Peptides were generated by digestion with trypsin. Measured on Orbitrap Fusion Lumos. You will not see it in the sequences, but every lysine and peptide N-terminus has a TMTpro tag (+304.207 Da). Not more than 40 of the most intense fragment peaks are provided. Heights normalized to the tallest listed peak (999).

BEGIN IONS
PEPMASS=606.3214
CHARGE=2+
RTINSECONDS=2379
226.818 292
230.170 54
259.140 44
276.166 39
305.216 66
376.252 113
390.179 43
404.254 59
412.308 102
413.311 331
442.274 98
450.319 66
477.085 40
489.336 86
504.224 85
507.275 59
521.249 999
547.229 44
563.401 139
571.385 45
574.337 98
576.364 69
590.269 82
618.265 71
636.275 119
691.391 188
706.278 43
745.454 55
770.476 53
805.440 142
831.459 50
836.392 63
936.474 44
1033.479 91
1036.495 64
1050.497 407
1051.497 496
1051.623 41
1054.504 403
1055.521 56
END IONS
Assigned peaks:
* 276.166 = y2
* 521.249 = y4
* 636.275 = y5
* 836.392 = y7
* 376.252 = b1
* 489.336 = b2
* 576.364 = b3
* 691.391 = b4
* 805.440 = b5
* 936.474 = b6
* 259.140 = y2-NH3
* 390.179 = y3-NH3
* 504.224 = y4-NH3
* 618.265 = y5-H2O
* 706.278 = y6-NH3
* 305.216 = intact tag
Proposed peptide: ALSN(+0.98)NMTR 99%
Modified residues: deamidation on N4; Calculated monoisotopic mass: 1210.6301 Da; Error: -1.5 ppm; Precursor neutral mass: 1210.628 Da; Order taken from the database: T7-R8